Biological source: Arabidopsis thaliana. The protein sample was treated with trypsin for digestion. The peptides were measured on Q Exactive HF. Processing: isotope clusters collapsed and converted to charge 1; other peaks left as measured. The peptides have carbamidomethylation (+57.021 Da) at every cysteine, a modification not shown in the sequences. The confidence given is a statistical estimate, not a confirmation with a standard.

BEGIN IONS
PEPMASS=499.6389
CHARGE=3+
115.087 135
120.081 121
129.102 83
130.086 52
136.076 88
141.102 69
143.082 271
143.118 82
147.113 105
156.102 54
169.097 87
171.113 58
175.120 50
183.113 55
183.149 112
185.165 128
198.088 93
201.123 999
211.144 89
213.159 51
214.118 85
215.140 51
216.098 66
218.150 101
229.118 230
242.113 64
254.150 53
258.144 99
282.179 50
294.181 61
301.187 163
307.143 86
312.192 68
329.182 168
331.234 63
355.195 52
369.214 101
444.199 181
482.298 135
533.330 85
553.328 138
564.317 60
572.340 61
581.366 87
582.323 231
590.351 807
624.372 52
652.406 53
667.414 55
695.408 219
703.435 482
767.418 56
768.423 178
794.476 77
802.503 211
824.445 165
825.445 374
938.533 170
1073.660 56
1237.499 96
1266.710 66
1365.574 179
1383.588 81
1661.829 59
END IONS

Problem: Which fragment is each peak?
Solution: 147.113 y1 +K; 218.150 y2 +A; 331.234 y3 +I; 533.330 y5 +TT; 590.351 y6 +G; 703.435 y7 +L; 802.503 y8 +V; 1073.660 y11 +TGI; 143.082 b2 +AA; 214.118 b3 +A; 582.323 b7; 695.408 b8 +I; 794.476 b9 +V; 129.102 y1-H2O; 130.086 y1-NH3; 201.123 y2-NH3; 572.340 y6-H2O; 564.317 b7-H2O; 115.087 a2; 667.414 a8; 141.102 int(AP-CO); 143.118 int(GI-CO); 169.097 int(AP); 171.113 int(GI); 183.149 int(PL-CO); 185.165 int(IV-CO); 211.144 int(PL); 213.159 int(IV); 215.140 int(LT); 282.179 int(APL); 294.181 int(PLT-H2O); 312.192 int(PLT); 369.214 int(PLTG); 482.298 int(PLTGI); 581.366 int(PLTGIV)

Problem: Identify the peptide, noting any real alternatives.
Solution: AAAPLTGIVLGTTIAK (confidence 0.99)

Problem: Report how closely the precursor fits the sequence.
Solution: Computed m/z 499.6397, giving -1.7 ppm error.

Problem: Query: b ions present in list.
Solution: b2, b3, b7, b8 and b9.

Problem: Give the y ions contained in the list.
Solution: y1, y2, y3, y5, y6, y7, y8 and y11.